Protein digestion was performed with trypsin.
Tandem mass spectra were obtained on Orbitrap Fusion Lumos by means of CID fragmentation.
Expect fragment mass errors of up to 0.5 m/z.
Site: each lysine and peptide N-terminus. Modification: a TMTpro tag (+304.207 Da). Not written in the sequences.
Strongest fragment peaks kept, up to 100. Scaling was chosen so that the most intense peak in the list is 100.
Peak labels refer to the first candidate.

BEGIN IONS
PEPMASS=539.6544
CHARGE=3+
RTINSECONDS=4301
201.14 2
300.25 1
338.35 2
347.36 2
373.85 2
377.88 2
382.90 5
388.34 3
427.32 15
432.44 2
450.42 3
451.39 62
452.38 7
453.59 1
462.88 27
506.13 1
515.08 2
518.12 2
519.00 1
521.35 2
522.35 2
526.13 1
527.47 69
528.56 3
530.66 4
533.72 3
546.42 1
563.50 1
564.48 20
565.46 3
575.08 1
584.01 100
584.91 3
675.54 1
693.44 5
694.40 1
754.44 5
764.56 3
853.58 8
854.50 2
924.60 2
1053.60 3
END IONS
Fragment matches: 377.88 is b4^2, 382.90 is y4^2, 427.32 is b5^2, 432.44 is y5^2, 451.39 is y1, 452.38 is y1 iso1, 462.88 is b6^2, 527.47 is b7^2, 533.72 is p-H2O^3, 564.48 is y2, 565.46 is y2 iso1, 584.01 is b8^2, 693.44 is y3, 694.40 is y3 iso1, 754.44 is b4, 764.56 is y4, 853.58 is b5, 854.50 is b5 iso1, 924.60 is b6, 1053.60 is b7
Peptide: SNTFVAELK
Est. probability: 0.99
Modifications: only the fixed ones
Calculated monoisotopic mass: 1615.9431 Da
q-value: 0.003
Neutral mass: 1615.941 Da